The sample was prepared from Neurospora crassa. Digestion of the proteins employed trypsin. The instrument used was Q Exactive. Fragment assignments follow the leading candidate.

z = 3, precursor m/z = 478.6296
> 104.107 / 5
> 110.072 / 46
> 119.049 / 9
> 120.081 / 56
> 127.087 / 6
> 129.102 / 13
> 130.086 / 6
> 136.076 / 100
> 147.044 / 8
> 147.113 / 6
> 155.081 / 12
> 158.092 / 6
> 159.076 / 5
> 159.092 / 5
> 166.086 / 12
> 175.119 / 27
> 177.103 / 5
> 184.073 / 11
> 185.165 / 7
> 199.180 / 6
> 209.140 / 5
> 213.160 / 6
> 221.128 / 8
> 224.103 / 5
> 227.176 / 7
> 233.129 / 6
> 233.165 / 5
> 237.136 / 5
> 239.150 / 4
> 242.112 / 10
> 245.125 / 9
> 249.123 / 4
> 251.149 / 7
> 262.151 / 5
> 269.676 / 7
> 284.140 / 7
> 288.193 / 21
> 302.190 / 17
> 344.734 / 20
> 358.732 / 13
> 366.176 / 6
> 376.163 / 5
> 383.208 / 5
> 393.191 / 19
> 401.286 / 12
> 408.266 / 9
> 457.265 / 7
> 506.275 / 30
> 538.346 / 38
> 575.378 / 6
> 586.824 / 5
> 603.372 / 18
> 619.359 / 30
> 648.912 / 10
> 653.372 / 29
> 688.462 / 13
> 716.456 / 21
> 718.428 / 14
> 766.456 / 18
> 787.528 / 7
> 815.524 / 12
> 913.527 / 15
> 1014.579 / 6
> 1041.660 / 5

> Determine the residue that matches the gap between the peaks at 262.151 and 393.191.
With a residue mass of 131.040, methionine (M) matches the gap of 131.040.

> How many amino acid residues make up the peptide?
It contains 12 residues.

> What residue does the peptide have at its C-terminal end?
R = arginine.

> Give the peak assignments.
y1+ +R	175.119
y2+ +S	262.151
y3+ +M	393.191
y4+ +L	506.275
y5+ +L	619.359
y6+ +V	718.428
y11++	648.912
b2+ +HV	237.136
b5+ +RPL	603.372
b5++	302.190
b6+ +I	716.456
b6++	358.732
b7+ +V	815.524
b7++	408.266
y1-NH3+	158.092
y2-NH3+	245.125
y3-NH3+	376.163
a2+	209.140
a5+	575.378
a6+	688.462
a7+	787.528
imm H	110.072

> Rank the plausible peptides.
1. HVRPLIVLLMSR	0.99

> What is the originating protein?
Probable hexaprenyl pyrophosphate synthase, mitochondrial (NCU02305, Q7S565), residues 123 to 134.

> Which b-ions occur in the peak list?
b2, b5, b6 and b7.

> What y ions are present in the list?
y1, y2, y3, y4, y5, y6 and y11.

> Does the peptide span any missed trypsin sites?
There are none.